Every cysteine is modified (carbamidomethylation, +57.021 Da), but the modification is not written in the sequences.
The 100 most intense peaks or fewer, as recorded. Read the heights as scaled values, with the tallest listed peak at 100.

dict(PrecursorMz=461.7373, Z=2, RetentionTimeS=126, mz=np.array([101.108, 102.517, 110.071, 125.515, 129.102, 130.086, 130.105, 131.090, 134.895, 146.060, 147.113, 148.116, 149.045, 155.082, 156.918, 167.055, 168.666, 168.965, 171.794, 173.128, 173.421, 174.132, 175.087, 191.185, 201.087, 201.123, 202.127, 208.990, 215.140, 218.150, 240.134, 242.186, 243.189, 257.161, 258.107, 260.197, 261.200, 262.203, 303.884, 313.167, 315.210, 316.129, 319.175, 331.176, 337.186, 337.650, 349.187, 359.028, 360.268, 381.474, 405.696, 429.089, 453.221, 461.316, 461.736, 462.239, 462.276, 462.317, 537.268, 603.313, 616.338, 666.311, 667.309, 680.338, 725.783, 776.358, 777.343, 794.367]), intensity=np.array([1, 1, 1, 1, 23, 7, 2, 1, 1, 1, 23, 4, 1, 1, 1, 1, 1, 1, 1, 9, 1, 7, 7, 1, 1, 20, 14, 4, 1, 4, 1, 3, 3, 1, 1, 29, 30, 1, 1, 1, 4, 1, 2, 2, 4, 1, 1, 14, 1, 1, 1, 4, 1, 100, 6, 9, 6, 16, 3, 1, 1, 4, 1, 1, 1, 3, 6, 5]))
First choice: KQEAEW(kyn)K (prob. 0.90)
Modified residues: oxidation to kynurenine on W6 | Mass error: +4.8 ppm | Explained intensity: 24% | Cleavages seen: 5 of 6 | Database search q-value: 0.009 | Protein match: Clathrin light chain A (CLTA, P09496) | Protein's organism: Homo sapiens | Observed mass: 921.460 Da | Order taken from the database: A4-E5
Assignments: [(147.113, "y1"), (337.186, "y2"), (537.268, "y4"), (666.311, "y5"), (794.367, "y6"), (257.161, "b2"), (776.358, "b6"), (129.102, "y1-H2O"), (130.086, "y1-NH3"), (319.175, "y2-H2O"), (777.343, "y6-NH3"), (240.134, "b2-NH3"), (101.108, "a1"), (453.221, "prec-NH3 2+"), (461.736, "prec 2+"), (130.105, "y1-H2O 13C"), (131.090, "y1-NH3 13C"), (148.116, "y1 13C"), (667.309, "y5 13C")]

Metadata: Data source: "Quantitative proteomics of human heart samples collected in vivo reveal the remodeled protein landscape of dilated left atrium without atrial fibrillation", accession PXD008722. Organism of origin: Homo sapiens. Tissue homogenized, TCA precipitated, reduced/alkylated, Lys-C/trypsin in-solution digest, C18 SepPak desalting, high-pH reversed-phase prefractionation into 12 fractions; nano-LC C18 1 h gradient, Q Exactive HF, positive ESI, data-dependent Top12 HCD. The sample: material: right atrium biopsy; clinical group: mitral valve regurgitation; fraction: 6. Proteins were digested with trypsin. Peptide fragmentation: HCD.